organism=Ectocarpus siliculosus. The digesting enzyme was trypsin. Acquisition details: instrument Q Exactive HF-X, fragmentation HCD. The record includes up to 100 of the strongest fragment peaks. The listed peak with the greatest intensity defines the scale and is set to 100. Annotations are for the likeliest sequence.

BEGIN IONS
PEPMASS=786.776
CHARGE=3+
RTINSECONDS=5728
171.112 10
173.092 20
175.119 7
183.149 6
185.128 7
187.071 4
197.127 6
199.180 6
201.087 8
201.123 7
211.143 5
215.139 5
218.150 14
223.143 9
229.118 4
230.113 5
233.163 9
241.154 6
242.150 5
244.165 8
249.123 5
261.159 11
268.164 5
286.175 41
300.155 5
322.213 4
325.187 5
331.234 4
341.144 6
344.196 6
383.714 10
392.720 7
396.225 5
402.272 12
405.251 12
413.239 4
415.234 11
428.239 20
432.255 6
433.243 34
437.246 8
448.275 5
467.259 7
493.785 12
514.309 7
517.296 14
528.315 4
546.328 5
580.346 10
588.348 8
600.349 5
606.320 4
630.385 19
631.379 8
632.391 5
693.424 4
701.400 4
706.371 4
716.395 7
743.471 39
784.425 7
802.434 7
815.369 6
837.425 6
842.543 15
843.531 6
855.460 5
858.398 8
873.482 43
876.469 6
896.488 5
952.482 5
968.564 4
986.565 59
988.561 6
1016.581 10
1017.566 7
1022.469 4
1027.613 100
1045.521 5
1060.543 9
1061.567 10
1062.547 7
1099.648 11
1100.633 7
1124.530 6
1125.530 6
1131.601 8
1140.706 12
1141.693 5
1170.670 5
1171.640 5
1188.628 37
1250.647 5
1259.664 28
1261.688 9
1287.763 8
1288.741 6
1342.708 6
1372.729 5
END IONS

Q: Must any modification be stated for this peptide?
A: Yes (propionamide on C14).

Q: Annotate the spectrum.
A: 218.150 y2, 331.234 y3, 402.272 y4, 517.296 y5, 630.385 y6, 743.471 y7, 842.543 y8, 1016.581 y9, 1131.601 y10, 1188.628 y11, 1259.664 y12, 1372.729 y13, 600.349 b5, 701.400 b6, 802.434 b7, 873.482 b8, 437.246 b8 2+, 986.565 b9, 493.785 b9 2+, 1099.648 b10, 1170.670 b11, 201.123 y2-NH3, 784.425 b7-H2O, 392.720 b7-H2O 2+, 855.460 b8-H2O, 428.239 b8-H2O 2+, 968.564 b9-H2O, 242.150 internal IAG, 268.164 internal TAL-H2O, 286.175 internal TAL, 300.155 internal LDA, 325.187 internal NPI, 413.239 internal ILDA

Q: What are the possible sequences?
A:
#1 KNPIFTTALIAGDC[Propionamide]VILDAIAK	90%

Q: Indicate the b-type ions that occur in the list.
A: b5, b6, b7, b8, b9, b10 and b11.

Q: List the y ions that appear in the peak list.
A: y2, y3, y4, y5, y6, y7, y8, y9, y10, y11, y12 and y13.

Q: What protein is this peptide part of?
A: Phosphoadenylyl-sulfate reductase (Thioredoxin) (Esi_0274_0029, D7FUM6), residues 105 to 126.